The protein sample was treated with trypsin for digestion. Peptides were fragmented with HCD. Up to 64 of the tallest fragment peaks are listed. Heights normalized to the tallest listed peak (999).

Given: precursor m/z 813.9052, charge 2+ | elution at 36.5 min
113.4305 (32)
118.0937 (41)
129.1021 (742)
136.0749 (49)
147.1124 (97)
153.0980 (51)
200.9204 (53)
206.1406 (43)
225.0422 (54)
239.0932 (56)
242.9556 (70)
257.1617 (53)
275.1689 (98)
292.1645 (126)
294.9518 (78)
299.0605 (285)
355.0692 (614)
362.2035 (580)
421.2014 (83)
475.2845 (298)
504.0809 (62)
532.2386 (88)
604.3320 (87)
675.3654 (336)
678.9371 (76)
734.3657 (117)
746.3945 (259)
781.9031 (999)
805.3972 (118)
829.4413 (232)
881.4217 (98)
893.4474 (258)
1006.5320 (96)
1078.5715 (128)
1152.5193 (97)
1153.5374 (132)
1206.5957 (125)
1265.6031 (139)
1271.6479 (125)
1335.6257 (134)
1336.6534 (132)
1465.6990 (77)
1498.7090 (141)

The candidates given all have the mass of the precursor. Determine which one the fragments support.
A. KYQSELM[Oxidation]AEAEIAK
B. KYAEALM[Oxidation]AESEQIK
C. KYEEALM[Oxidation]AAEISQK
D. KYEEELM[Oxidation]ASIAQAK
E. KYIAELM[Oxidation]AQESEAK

Candidate C, KYEEALM[Oxidation]AAEISQK. Matched ions (b and y): 4 for A, 5 for B, 18 for C, 6 for D and 4 for E.

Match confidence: near certain, 99%
Ion assignments:
prec-CH4SO(2+) 781.9031
y1-H2O 129.1021
y3 362.2035
y6 675.3654
y4 475.2845
y7 746.3945
y8 893.4474
y8-CH4SO 829.4413
y13 1498.7090
b11 1265.6031
y12 1335.6257
b2 292.1645
y12-CH4SO 1271.6479
y11 1206.5957
prec-NH3(2+) 805.3972
b6 734.3657
y2 275.1689
b7 881.4217
y1 147.1124
b10 1152.5193
y9 1006.5320
b4-H2O 532.2386
y5 604.3320
b3 421.2014
y2-H2O 257.1617
Imm-Y 136.0749